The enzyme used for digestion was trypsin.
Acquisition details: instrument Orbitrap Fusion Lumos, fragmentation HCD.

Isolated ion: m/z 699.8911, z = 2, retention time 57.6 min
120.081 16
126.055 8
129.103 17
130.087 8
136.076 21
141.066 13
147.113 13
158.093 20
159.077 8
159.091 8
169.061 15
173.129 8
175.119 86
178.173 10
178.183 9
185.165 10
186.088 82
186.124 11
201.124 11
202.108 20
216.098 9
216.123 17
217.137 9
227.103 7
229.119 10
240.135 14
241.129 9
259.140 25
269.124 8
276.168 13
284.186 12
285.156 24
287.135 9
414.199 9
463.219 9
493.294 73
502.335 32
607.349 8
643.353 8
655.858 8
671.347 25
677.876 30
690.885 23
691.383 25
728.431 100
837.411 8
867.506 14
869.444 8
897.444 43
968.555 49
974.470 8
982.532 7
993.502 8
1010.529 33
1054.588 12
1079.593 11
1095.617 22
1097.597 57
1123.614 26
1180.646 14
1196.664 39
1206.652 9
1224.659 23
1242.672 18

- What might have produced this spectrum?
  ANVETRPELITR
P(correct): 99%

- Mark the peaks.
  158.093 -> a(2), 169.061 -> b(2)-NH3, 175.119 -> y(1), 186.088 -> b(2), 201.124 -> internal-VE-CO, 227.103 -> internal-PE, 229.119 -> internal-VE, 259.140 -> y(2)-NH3, 276.168 -> y(2), 285.156 -> b(3), 414.199 -> b(4), 493.294 -> y(8)²⁺, 502.335 -> y(4), 607.349 -> y(10)²⁺, 643.353 -> a(6), 655.858 -> y(11)-NH3²⁺, 671.347 -> b(6), 690.885 -> precursor-H2O²⁺, 691.383 -> precursor-NH3²⁺, 728.431 -> y(6), 867.506 -> y(7)-NH3, 869.444 -> a(8), 897.444 -> b(8), 968.555 -> y(8)-NH3, 982.532 -> a(9), 993.502 -> b(9)-NH3, 1010.529 -> b(9), 1095.617 -> a(10), 1097.597 -> y(9)-NH3, 1123.614 -> b(10), 1196.664 -> y(10)-NH3, 1206.652 -> b(11)-H2O, 1224.659 -> b(11)

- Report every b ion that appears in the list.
  b2, b3, b4, b6, b8, b9, b10 and b11.